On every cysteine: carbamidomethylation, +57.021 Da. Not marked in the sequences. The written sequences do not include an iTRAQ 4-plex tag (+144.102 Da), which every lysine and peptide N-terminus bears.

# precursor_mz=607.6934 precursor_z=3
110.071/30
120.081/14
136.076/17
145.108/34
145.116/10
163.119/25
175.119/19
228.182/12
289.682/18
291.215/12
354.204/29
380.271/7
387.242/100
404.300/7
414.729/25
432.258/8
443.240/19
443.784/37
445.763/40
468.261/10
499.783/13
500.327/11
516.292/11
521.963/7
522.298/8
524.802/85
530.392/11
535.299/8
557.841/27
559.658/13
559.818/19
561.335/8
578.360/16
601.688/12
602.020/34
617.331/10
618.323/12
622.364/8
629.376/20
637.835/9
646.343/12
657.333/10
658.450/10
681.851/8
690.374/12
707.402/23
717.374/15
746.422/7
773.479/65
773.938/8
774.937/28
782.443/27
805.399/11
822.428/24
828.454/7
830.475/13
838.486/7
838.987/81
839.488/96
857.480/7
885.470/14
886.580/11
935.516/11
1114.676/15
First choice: LKQDILDEMRK
Probability: 99%
Alternatives: none in contention
Calculated mass: 1820.0555 Da
Intensity explained: 52%
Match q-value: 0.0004
From protein: Protein enabled homolog (ENAH, Q8N8S7)
Residues: 558-568
Residues the ladder does not order: M9-R10
Ions assigned:
291.215  y1
578.360  y3
289.682  y3++
707.402  y4
354.204  y4++
822.428  y5
935.516  y6
468.261  y6++
524.802  y7++
646.343  y9++
782.443  y10++
521.963  y10+++
530.392  b2
658.450  b3
773.479  b4
387.242  b4++
443.784  b5++
500.327  b6++
1114.676  b7
557.841  b7++
622.364  b8++
561.335  y3-NH3
690.374  y4-NH3
805.399  y5-NH3
516.292  y7-NH3++
637.835  y9-NH3++
773.938  y10-NH3++
601.688  p-H2O+++
602.020  p-NH3+++
629.376  int(KQDI)
522.298  y10+++ iso1

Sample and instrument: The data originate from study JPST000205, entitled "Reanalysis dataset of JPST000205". Species of origin: Homo sapiens. Sample details: strain: HCT116; material: cells; health: colorectal cancer; itraq mix: metastatic clone (116, 117) vs non-metastatic parent clone (114, 115). Digest: trypsin. Instrument used: LTQ Orbitrap Velos.